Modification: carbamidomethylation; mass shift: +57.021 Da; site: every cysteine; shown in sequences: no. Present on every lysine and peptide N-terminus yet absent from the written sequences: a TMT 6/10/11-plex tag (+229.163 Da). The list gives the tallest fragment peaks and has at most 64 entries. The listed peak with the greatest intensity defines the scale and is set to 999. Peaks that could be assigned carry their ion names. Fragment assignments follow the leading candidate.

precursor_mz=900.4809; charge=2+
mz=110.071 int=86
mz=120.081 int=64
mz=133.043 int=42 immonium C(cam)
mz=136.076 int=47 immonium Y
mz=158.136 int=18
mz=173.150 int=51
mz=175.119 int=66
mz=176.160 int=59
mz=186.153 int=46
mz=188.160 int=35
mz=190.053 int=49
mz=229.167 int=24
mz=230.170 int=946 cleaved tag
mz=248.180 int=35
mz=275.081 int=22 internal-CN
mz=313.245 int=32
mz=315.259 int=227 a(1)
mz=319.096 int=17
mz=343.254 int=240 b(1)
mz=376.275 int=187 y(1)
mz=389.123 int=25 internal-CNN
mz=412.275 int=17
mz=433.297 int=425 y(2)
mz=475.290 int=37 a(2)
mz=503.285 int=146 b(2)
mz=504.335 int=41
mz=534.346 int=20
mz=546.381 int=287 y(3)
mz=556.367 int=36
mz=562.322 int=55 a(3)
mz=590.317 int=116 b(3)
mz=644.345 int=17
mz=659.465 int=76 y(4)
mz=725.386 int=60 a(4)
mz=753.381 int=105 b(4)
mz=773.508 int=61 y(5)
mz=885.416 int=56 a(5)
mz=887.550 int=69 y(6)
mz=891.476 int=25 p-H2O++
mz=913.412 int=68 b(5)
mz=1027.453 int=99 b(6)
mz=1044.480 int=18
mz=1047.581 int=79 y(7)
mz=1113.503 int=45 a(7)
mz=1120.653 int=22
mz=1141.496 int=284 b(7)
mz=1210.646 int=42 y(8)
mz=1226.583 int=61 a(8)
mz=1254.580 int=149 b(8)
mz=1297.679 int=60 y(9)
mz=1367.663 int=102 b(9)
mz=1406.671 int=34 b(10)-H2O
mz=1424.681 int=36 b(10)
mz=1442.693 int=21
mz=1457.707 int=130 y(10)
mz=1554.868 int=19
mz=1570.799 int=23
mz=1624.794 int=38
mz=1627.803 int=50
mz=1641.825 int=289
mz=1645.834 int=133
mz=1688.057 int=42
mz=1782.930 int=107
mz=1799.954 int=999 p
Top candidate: ICSYCNNILGK 99%
Modified residues: only the fixed ones | Calculated mass: 1798.9476 Da | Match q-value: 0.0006 | Source protein: LIM domain only protein 7 (LMO7, Q8WWI1) | Position in protein: 1613-1623 | Species: Homo sapiens | Order not fixed by the main ion series: none

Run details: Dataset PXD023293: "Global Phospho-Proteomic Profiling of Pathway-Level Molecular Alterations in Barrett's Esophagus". Biological source: Homo sapiens. Enzyme used for proteolysis: trypsin. Instrument used: Q Exactive HF-X. The software merged each recognised isotope cluster into one peak at charge 1.